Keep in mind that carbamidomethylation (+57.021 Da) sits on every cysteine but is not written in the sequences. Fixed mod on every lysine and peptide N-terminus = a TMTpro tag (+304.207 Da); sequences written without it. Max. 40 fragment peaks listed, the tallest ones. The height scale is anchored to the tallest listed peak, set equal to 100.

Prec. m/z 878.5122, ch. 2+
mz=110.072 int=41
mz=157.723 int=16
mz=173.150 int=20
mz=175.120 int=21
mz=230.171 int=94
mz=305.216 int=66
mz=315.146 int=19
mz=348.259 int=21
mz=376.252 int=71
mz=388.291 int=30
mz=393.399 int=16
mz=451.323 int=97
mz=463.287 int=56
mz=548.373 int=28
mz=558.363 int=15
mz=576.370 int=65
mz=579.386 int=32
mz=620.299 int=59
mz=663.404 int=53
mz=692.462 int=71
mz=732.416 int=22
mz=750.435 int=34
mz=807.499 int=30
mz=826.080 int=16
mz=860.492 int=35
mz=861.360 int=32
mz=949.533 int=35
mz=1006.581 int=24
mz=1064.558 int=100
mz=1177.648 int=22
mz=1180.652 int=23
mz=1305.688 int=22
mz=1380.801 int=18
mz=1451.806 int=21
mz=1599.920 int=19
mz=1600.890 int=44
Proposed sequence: ASLSSQADLQK, 99%
Modified residues: only the fixed ones; Formula: C63[13C]14H132N16[15N]4O25; Theoretical neutral mass: 1755.0024 Da; Precursor error: +4.3 ppm; Cleavages seen: 9 of 10; Protein match: Protein cordon-bleu (Cobl, Q5NBX1); Protein positions: 345-355; Taxon: Mus musculus; Observed mass: 1755.010 Da
Fragment assignments: y1+ +K at 451.323; y2+ +Q at 579.386; y3+ +L at 692.462; y4+ +D at 807.499; y6+ +QA at 1006.581; y8+ +SS at 1180.652; b1+ +A at 376.252; b2+ +S at 463.287; b3+ +L at 576.370; b4+ +S at 663.404; b5+ +S at 750.435; b7+ +QA at 949.533; b8+ +D at 1064.558; b9+ +L at 1177.648; b10+ +Q at 1305.688; b3-H2O+ at 558.363; b5-H2O+ at 732.416; b6-H2O+ at 860.492; a1+ at 348.259; a3+ at 548.373; whole tag at 305.216

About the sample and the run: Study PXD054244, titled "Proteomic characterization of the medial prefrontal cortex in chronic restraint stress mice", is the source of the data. Material from Mus musculus was analysed. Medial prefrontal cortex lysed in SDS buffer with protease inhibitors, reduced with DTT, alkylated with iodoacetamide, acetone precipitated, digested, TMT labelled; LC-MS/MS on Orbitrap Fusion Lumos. Recorded for this sample: material: medial prefrontal cortex. Cleavage enzyme: trypsin. Data were collected on Orbitrap Fusion Lumos.